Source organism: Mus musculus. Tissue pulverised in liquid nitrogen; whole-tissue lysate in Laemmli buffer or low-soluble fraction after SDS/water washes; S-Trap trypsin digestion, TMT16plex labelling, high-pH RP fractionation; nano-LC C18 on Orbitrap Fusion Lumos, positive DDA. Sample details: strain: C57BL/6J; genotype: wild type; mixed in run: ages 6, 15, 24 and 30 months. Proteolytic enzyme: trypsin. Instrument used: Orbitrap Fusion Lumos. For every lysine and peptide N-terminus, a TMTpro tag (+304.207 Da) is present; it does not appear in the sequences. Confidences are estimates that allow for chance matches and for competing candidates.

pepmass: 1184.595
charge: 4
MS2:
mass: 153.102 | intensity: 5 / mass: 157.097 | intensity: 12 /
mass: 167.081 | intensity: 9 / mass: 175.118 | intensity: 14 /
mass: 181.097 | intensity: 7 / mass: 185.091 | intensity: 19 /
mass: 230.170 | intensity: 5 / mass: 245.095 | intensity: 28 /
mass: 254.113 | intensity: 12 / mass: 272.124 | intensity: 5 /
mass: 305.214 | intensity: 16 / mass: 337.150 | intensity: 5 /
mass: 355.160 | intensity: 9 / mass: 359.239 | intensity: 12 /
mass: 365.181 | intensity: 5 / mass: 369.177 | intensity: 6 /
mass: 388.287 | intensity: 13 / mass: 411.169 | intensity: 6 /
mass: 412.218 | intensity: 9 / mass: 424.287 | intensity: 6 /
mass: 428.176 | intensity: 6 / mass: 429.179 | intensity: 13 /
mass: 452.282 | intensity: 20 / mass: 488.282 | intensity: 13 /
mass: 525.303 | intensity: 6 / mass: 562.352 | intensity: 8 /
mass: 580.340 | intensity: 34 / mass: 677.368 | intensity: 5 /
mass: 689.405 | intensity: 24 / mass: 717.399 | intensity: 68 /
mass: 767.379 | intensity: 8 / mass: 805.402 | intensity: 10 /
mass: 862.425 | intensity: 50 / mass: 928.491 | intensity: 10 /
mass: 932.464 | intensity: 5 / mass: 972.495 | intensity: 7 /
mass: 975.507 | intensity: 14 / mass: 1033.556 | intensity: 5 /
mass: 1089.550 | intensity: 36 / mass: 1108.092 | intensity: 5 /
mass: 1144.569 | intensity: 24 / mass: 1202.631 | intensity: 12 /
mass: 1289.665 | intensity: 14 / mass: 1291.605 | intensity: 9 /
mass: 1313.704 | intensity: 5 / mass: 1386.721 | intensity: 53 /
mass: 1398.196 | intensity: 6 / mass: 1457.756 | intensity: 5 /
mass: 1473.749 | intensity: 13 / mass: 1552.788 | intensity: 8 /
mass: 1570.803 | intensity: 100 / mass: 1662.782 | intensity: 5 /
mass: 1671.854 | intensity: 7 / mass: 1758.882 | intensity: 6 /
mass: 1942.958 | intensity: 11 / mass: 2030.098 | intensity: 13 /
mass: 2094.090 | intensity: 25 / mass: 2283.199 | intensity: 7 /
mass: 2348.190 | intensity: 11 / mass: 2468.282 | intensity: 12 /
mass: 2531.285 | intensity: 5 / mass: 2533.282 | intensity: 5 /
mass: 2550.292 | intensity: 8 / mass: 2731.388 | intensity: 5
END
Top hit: FQHPNTDM(+15.99)LQEKPSSPSPM(+15.99)PSSTPSPSLNLGSTEEAIR (confident, 99%)
Formula: C190[13C]14H326N50[15N]4O70S2 | Calculated mass: 4734.3402 Da | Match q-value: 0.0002 | Source protein: Caveolae-associated protein 2 (Cavin2, Q63918) | Organism: Mus musculus | Measured neutral mass: 4734.351 Da | Residues whose order the peaks leave open: P4-N5, T6-D7, L9-K12, P13-M19, P20-S21, S32-E34, A36-I37
Identified fragments: 175.118 is y1, 359.239 is y3, 488.282 is y4, 805.402 is y7, 862.425 is y8, 975.507 is y9, 1089.550 is y10, 1202.631 is y11, 1289.665 is y12, 1386.721 is y13, 1473.749 is y14, 1570.803 is y15, 1671.854 is y16, 1758.882 is y17, 1942.958 is y19, 452.282 is b1, 580.340 is b2, 717.399 is b3, 928.491 is b5, 1144.569 is b7, 1291.605 is b8, 2094.090 is b12, 1552.788 is y15-H2O, 2030.098 is b12-CH4SO, 2348.190 is b15-NH3, 2531.285 is b17-H2O, 424.287 is a1, 689.405 is a3, 157.097 is internal PS-CO, 167.081 is internal PS-H2O, 185.091 is internal PS, 245.095 is internal PM(+15.99), 254.113 is internal PSS-H2O, 272.124 is internal PSS, 369.177 is internal PSSP, 412.218 is internal PSLN, 428.176 is internal PNTD, 429.179 is internal PSPM(+15.99), 525.303 is internal PSLNL, 562.352 is internal EK, 305.214 is cleaved tag